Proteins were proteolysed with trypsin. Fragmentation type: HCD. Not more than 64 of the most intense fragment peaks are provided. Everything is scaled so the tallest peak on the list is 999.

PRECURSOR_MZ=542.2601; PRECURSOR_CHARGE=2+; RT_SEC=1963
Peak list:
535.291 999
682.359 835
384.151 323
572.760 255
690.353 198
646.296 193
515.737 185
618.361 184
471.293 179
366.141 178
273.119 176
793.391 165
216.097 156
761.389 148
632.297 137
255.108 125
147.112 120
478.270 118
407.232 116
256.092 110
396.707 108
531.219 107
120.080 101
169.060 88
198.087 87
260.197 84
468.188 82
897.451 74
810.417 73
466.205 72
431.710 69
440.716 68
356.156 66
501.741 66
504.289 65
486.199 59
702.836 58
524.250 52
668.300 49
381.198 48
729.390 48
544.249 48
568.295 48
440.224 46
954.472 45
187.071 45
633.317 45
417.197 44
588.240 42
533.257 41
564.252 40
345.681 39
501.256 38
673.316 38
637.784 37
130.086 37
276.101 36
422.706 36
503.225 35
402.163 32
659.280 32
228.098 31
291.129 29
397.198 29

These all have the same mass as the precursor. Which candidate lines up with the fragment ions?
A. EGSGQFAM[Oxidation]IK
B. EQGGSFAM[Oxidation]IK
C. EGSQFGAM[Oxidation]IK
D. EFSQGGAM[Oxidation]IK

Answer: C

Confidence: secure, 99%
Identified fragments:
y5 535.291
y6 682.359
b4-H2O 384.151
y6-CH4SO 618.361
y5-CH4SO 471.293
internal GSQ 273.119
y7-NH3 793.391
internal SQ 216.097
internal GSQ-H2O 255.108
y1 147.112
y4 478.270
y3 407.232
b3-H2O 256.092
b5-H2O 531.219
Imm-F 120.080
b2-H2O 169.060
internal SQ-H2O 198.087
y2 260.197
y8 897.451
y7 810.417
y8-NH3^2+ 440.716
y8-H2O^2+ 440.224
y9 954.472
b2 187.071
b6-H2O 588.240
p-H2O^2+ 533.257
y1-NH3 130.086
internal GAM[Oxidation] 276.101
b4 402.163
b7-H2O 659.280
y7-NH3^2+ 397.198